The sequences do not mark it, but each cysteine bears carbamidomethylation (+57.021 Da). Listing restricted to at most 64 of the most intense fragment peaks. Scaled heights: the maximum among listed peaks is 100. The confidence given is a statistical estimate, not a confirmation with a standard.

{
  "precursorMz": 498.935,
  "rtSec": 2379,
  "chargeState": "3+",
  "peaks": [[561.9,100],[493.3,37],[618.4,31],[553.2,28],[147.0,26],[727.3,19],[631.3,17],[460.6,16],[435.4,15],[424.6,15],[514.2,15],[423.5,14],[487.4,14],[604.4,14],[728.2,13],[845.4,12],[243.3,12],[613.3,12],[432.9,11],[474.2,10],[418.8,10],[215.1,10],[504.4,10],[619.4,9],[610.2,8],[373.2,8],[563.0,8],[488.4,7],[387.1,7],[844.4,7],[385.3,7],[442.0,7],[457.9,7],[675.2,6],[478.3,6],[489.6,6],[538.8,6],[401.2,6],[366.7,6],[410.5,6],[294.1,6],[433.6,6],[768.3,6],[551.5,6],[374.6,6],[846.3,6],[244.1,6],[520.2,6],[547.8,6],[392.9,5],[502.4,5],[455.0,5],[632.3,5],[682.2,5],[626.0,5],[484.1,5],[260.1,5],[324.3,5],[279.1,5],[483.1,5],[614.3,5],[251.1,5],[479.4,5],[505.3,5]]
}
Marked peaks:
y1 +K: 147.0
y2 +L: 260.1
y3 +L: 373.2
y5 +EE: 631.3
y6 +H: 768.3
y9^2 +IVN: 547.8
y11^3 +RE: 460.6
b3 +DRE: 401.2
b4 +I: 514.2
b5 +V: 613.3
b6 +N: 727.3
b9^2 +HEE: 561.9
b10^2 +L: 618.4
b7^2 or y7-H2O^2: 432.9
b9-NH3^2 or b9-H2O^2: 553.2
parent-H2O^3: 493.3
y5 13C: 632.3
Interpretation: DREIVNHEELLK
Estimated confidence: very strong
Chemical formula: C64H107N19O22
Theoretical neutral mass: 1493.7838 Da
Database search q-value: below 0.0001
Measured neutral mass: 1493.783 Da
Stretches of unproven order: R2-E3

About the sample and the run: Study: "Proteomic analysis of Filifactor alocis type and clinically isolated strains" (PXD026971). Species: Filifactor alocis. Sample conditions: material: cells; medium: fastidious anaerobe agar; time: 3 days; extract: tryptic digest (PreOmics iST). The sample was digested using trypsin. MS2 spectra: HCD, acquired on Orbitrap Fusion. Fragment m/z values are accurate only to about 0.5.